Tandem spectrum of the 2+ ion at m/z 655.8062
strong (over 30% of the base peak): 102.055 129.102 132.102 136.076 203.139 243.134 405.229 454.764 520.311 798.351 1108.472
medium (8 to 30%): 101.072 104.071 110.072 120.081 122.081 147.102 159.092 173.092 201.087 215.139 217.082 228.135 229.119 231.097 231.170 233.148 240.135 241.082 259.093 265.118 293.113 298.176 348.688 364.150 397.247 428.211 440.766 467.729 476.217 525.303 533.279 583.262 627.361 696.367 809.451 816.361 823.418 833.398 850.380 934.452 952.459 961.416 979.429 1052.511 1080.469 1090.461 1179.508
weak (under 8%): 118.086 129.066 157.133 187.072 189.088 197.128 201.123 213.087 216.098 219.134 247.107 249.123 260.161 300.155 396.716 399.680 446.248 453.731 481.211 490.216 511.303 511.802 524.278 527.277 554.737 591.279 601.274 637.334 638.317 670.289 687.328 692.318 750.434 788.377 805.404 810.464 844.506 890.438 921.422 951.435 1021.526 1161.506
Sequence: EEWRSQYEAL [99%]
Elemental formula: C58H83N15O20 | Cleavages seen: 7 of 9 | Measured neutral mass: 1309.598 Da
What each peak is:
| m/z | ion |
|---|---|
| 132.102 | y1 |
| 136.076 | immonium Y |
| 203.139 | y2 |
| 1108.472 | b8 |
| 798.351 | b6-H2O |
| 102.055 | a1 |
| 979.429 | b7 |
| 816.361 | b6 |
| 961.416 | b7-H2O |
| 231.097 | a2 |
| 1179.508 | b9 |
| 1090.461 | b8-H2O |
| 159.092 | immonium W |
| 259.093 | b2 |
| 1052.511 | y8 |
| 583.262 | b4-H2O |
| 101.072 | immonium Q |
| 1080.469 | a8 |
| 364.150 | internal YEA |
| 241.082 | b2-H2O |
| 490.216 | b7++ |
| 481.211 | b7-H2O++ |
| 554.737 | b8++ |
| 951.435 | a7 |
| 591.279 | y9++ |
| 692.318 | y6-H2O |
| 1161.506 | b9-H2O |
| 670.289 | b5-H2O |
| 399.680 | b6-H2O++ |
| 601.274 | b4 |

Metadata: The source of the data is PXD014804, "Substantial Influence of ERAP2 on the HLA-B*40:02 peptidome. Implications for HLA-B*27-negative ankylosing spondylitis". Species sampled: Homo sapiens. Sample conditions: strain: HMy2.C1R transfected with HLA-B*40:02; material: B lymphoblastoid cells; extract: HLA class I-bound peptides (W6/32 immunoaffinity, acid elution). No enzymatic digestion preceded the measurement of these peptides. Spectra were recorded on Q Exactive using HCD fragmentation.